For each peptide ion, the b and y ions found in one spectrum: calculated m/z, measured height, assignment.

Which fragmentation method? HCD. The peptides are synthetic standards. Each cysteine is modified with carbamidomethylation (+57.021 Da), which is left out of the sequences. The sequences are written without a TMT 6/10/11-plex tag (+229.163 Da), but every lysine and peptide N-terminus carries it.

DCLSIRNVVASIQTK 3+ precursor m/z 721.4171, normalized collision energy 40
345.1971 190 b1
376.2757 999 y1
477.3234 729 y2
487.7682 130 b6++
505.2278 130 b2
544.7896 150 b7++
594.3239 110 b8++
605.3820 320 y3
618.3119 130 b3
643.8580 110 b9++
672.9117 20 y10++
705.3439 330 b4
718.4661 120 y4
722.8926 210 b11++
729.4537 20 y11++
779.4346 60 b12++
805.4981 210 y5
818.4280 180 b5
843.4639 120 b13++
876.5352 260 y6
893.9878 40 b14++
909.5271 200 y14++
974.5291 40 b6
975.6036 150 y7
1074.6720 40 y8
1188.7150 60 y9
1357.7460 50 b10
1444.7780 50 b11

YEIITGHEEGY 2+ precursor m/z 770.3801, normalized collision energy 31
182.0812 40 y1
239.1026 70 y2
393.2336 40 b1
497.1878 10 y4
522.2898 689 b7++
586.8111 839 b8++
634.2467 80 y5
635.3602 400 b3
651.3324 639 b9++
679.8431 360 b10++
691.2682 60 y6
748.4443 400 b4
792.3159 60 y7
849.4919 320 b5
906.5134 999 b6
1018.4840 20 y9
1043.5723 110 b7
1172.6149 30 b8

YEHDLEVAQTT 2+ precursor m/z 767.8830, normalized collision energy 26
120.0655 30 y1
221.1132 90 y2
349.1718 80 y3
420.2089 30 y4
444.2267 130 b5++
508.7480 999 b6++
519.2773 20 y5
522.2761 50 b2
558.2822 729 b7++
593.8007 629 b8++
657.8300 579 b9++
659.3350 60 b3
708.3538 280 b10++
774.3620 180 b4
887.4460 130 b5
1016.4886 370 b6
1115.5570 440 b7
1186.5941 400 b8
1314.6527 80 b9

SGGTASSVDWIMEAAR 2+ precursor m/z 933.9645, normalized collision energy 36
175.1190 270 y1
246.1561 40 y2
317.1932 320 y3
374.2237 60 b2
431.2452 80 b3
446.2358 50 y4
532.2928 140 b4
577.2762 90 y5
589.2880 60 y10++
603.3300 160 b5
690.3604 200 y6
777.3940 140 b7
876.4396 999 y7
991.4894 849 b9
1090.5350 40 y9
1177.5687 210 y10
1264.5990 90 y11
1290.6527 90 b11
1335.6361 80 y12
1421.6932 30 b12
1436.6838 30 y13
1493.7053 40 y14
1550.7358 120 b13
1621.7729 20 b14
1692.8101 50 b15